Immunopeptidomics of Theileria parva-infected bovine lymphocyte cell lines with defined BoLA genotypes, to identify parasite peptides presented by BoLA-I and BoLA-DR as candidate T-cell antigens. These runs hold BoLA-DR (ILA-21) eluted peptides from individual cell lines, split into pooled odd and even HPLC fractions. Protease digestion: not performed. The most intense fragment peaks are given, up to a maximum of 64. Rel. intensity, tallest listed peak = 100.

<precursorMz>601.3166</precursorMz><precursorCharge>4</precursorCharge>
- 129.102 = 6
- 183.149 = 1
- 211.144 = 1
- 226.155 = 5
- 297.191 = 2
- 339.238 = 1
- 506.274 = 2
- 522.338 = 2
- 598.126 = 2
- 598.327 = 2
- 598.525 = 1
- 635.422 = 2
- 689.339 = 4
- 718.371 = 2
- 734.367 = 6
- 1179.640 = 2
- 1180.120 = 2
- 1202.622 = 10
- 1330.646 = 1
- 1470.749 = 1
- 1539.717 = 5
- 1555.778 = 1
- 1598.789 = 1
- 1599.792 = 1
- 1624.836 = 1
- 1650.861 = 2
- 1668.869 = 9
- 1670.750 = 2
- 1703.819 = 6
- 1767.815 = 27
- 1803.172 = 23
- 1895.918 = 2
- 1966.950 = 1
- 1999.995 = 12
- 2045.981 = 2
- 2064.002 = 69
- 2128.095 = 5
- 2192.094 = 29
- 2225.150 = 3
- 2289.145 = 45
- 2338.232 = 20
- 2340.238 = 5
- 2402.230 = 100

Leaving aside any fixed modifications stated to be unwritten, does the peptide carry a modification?
Yes, list oxidation on M19.

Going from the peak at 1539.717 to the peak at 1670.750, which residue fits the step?
A difference of 131.033 is observed; it matches methionine (M), residue mass 131.040.

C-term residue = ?
Alanine, A.

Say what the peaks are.
506.274 y4, 734.367 y6, 1539.717 y13, 1670.750 y14, 1767.815 y15, 1895.918 y16, 1966.950 y17, 2064.002 y18, 2192.094 y19, 2289.145 y20, 211.144 b2, 339.238 b3, 635.422 b6, 1668.869 b15, 1703.819 y15-CH4SO, 1999.995 y18-CH4SO, 2045.981 y18-H2O, 2128.095 y19-CH4SO, 2225.150 y20-CH4SO, 1650.861 b15-H2O, 183.149 a2, 2402.230 p, 226.155 int(PK), 297.191 int(KPA), 522.338 int(PKPAK)

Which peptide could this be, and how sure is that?
1. LPKPAKPMSQMRMATPMLM(ox)RA (fairly high)
2. LPKPAKPMSQMRMATPM(ox)LMRA (very low)
These differ only in where the modification sits.

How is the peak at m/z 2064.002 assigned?
The peak at m/z 2064.002 is assigned to y18, which represents the last 18 residues (PAKPMSQMRMATPMLMRA), charge 1+.

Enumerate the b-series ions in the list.
b2, b3, b6 and b15.

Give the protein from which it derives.
Ia antigen-associated invariant chain (CD74, A0A3Q1MEG8), residues 81 to 101 (other genes whose proteins hold it: 1).

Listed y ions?
y4, y6, y13, y14, y15, y16, y17, y18, y19 and y20.